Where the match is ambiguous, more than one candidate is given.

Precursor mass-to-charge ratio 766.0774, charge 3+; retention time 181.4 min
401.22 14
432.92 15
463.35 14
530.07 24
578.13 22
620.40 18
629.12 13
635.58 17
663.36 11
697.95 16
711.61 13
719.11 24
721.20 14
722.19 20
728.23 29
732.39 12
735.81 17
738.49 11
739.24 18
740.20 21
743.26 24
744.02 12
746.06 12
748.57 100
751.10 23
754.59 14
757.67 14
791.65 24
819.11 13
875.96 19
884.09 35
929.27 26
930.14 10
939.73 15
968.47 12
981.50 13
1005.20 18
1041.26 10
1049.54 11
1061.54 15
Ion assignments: 401.22 y3, 530.07 y4, 620.40 b9(2+), 629.12 y5, 743.26 y6, 884.09 b14(2+), 981.50 b7, 1005.20 b16(2+), 1061.54 b17(2+)
Assignment: [+229.1629]-TTYVTSVEENTVNVELLR
Est. probability: 0.90
Molecular formula: C97[13C]4H167N24[15N]O35 | Calculated monoisotopic mass: 2295.2161 Da | Intensity explained: 23% | Bonds covered: 8 of 17 | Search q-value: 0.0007 | Source protein: Desmocollin 2 (Dsc2, D3ZJR7) | Organism: Rattus norvegicus | Neutral mass: 2295.210 Da | Order not fixed by the main ion series: T1-V7, N10-V12

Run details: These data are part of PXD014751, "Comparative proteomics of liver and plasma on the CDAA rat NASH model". The sample was taken from Rattus norvegicus. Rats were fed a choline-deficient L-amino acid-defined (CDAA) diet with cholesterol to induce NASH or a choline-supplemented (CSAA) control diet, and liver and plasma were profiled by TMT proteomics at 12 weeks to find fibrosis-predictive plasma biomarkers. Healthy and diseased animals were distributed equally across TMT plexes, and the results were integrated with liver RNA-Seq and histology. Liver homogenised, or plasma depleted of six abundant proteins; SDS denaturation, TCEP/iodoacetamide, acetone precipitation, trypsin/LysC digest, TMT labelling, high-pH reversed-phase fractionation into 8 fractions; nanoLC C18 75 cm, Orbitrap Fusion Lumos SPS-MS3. Recorded for this sample: strain: Han Wistar (RjHan:WI); time: 12 weeks on diet; diet: CDAA and CSAA animals mixed in one TMT plex. The peptides result from digestion with trypsin. How were the spectra acquired? On Orbitrap Fusion Lumos, using CID. MS2 resolution: low (0.5 m/z tolerance).